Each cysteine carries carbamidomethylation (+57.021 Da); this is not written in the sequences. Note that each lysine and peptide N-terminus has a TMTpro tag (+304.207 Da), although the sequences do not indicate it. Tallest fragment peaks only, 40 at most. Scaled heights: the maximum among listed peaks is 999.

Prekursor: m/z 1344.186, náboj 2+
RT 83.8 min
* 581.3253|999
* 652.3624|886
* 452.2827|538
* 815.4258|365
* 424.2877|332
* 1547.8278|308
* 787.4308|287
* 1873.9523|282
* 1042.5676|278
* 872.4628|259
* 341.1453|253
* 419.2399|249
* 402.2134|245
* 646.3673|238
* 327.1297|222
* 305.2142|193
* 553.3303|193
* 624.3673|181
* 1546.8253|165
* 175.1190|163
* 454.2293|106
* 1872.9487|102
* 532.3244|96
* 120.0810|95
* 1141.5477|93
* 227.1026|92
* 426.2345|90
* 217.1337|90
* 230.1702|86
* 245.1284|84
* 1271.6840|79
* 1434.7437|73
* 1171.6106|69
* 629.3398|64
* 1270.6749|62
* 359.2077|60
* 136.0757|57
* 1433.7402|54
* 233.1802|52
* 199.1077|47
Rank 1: FEAYPNDLYVEGLPENIPFR (0.99)
PTMs: only the fixed ones | Formula: C120[13C]7H184N26[15N]2O36 | Explained intensity: 93% | Backbone bonds with an ion: 14 of 19 | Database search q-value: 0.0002 | From protein: General transcription factor II-I (Gtf2i, Q5U2Y1) | Taxon: Rattus norvegicus | Stretches of unproven order: P5-D7, G12-L13, P14-E15, P18-F19
Fragment assignments:
* 581.3253|999 "b2"
* 652.3624|886 "b3"
* 452.2827|538 "b1"
* 815.4258|365 "b4"
* 424.2877|332 "a1"
* 1547.8278|308 "y13 iso1"
* 787.4308|287 "a4"
* 1873.9523|282 "none"
* 1042.5676|278 "y9"
* 872.4628|259 "y7"
* 341.1453|253 "internal-PEN"
* 419.2399|249 "y3"
* 402.2134|245 "y3-NH3"
* 646.3673|238 "y5"
* 327.1297|222 "internal-PND"
* 305.2142|193 "tag ion"
* 553.3303|193 "a2"
* 624.3673|181 "a3"
* 1546.8253|165 "y13"
* 175.1190|163 "y1"
* 454.2293|106 "internal-LPEN"
* 1872.9487|102 "y16"
* 532.3244|96 "y4"
* 120.0810|95 "immonium F"
* 1141.5477|93 "b7"
* 227.1026|92 "internal-PE"
* 426.2345|90 "none"
* 217.1337|90 "internal-PF-CO"
* 230.1702|86 "none"
* 245.1284|84 "internal-PF"
* 1271.6840|79 "y11 iso1"
* 1434.7437|73 "y12 iso1"
* 1171.6106|69 "y10"
* 629.3398|64 "y5-NH3"
* 1270.6749|62 "y11"
* 359.2077|60 "none"
* 136.0757|57 "immonium Y"
* 1433.7402|54 "y12"
* 233.1802|52 "none"
* 199.1077|47 "internal-PE-CO"

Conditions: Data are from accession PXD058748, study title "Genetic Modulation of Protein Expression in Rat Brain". Sampled organism(s): Rattus norvegicus. Conditions of this sample: material: whole brain. Protease used: trypsin. Tandem mass spectra were obtained on Orbitrap Fusion by means of HCD fragmentation.